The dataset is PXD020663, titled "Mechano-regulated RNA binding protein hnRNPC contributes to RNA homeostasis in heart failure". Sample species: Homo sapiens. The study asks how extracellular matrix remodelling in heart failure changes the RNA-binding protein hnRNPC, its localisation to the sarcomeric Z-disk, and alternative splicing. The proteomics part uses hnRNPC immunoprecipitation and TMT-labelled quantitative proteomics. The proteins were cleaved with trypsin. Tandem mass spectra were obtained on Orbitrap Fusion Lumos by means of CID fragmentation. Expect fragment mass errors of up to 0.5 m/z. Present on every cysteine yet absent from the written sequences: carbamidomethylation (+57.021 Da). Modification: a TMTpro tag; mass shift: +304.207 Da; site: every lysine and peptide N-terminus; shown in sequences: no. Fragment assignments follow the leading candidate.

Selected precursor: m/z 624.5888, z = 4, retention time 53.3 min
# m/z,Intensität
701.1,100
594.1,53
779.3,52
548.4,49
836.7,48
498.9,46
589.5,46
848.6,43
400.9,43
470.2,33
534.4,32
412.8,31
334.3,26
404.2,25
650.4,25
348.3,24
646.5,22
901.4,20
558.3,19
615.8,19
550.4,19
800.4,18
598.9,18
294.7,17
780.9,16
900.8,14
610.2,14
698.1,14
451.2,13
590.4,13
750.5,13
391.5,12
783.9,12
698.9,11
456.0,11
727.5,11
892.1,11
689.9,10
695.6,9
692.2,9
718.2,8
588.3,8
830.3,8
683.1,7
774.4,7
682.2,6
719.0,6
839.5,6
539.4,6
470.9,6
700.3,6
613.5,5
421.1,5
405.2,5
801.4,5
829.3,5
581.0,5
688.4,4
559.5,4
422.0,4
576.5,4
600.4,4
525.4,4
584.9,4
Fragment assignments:
* 451.2 = y1 +K
* 588.3 = y2 +H
* 294.7 = y2^2
* 800.4 = y4 +PD
* 400.9 = y4^2
* 550.4 = y7^2 +GLE
* 594.1 = y8^2 +S
* 650.4 = y9^2 +I
* 701.1 = y10^2 +T
* 750.5 = y11^2 +V
* 779.3 = y12^2 +G
* 836.7 = y13^2 +D
* 901.4 = y14^2 +E
* 404.2 = b1 +V
* 558.3 = b3 +PG
* 348.3 = b4^2 +H
* 412.8 = b5^2 +E
* 470.2 = b6^2 +D
* 498.9 = b7^2 +G
* 548.4 = b8^2 +V
* 598.9 = b9^2 +T
* 727.5 = b12^2 +ISG
* 783.9 = b13^2 +L
* 848.6 = b14^2 +E
* 689.9 = b11-H2O^2
* 405.2 = b1 M+1
* 559.5 = b3 M+1
* 801.4 = y4 M+1
First choice: VPGHEDGVTISGLEPDHK
Certainty: 99%
Other possibilities: none close
PTMs: only the fixed ones
Mass error: -2.1 ppm
Bonds covered: 15 of 17
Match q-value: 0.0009